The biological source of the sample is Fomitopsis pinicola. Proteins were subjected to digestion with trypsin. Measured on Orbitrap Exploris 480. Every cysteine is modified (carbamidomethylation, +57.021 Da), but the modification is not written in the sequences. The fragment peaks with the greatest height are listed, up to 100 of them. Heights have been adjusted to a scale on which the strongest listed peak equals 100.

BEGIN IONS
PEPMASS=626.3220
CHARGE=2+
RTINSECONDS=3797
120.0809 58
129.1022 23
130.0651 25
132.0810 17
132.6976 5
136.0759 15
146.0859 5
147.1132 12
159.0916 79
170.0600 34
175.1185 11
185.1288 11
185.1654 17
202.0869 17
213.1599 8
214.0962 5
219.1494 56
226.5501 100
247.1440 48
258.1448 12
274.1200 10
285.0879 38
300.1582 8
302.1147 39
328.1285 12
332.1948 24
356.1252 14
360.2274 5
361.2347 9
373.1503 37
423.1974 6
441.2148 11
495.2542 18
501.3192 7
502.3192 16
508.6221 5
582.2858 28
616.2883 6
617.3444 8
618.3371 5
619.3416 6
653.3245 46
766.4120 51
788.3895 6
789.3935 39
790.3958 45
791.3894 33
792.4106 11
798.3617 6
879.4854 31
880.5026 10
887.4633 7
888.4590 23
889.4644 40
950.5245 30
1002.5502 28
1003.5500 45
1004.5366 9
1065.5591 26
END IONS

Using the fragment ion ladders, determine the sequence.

The uncharged mass of the precursor at m/z 626.3220 (2+) is 1250.629 Da.

y fragments, read from the C-terminus, starting with one water and one proton (19.018):
y1 147.1132: +128.0954 = K
y3 332.1948: +185.0816 = perhaps A + N, or G + Q (order unknown)
y4 495.2542: +163.0594 = Y
y5 582.2858: +87.0316 = S
y6 653.3245: +71.0387 = A
y7 766.4120: +113.0875 = L/I
y8 879.4854: +113.0734 = L/I
y9 950.5245: +71.0391 = A
y10 1065.5591: +115.0346 = D
What remains between the final y ion and the whole peptide (MH+)? 186.08 = W

b series from the N-terminal end, starting value H+ (1.007):
b2 302.1147: +301.1074 = perhaps D + W (order unknown)
b3 373.1503: +71.0356 = A

The steps fix WDALLASY<185.0816>K, where a mass stands for residues that they leave open. L is written for L/I.

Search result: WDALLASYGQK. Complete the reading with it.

Gap 185.0816 -> GQ (185.080)
Peptide mass: 1250.630 Da (calculated).

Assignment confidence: 99%
Peak assignments: 159.0916 [immonium W]; 766.4120 [y7]; 653.3245 [y6]; 302.1147 [b2]; 373.1503 [b3]; 879.4854 [y8]; 950.5245 [y9]; 582.2858 [y5]; 1065.5591 [y10]; 332.1948 [y3]; 129.1022 [y1-H2O]; 495.2542 [y4]; 136.0759 [immonium Y]; 147.1132 [y1]; 258.1448 [y2-NH3]; 274.1200 [a2]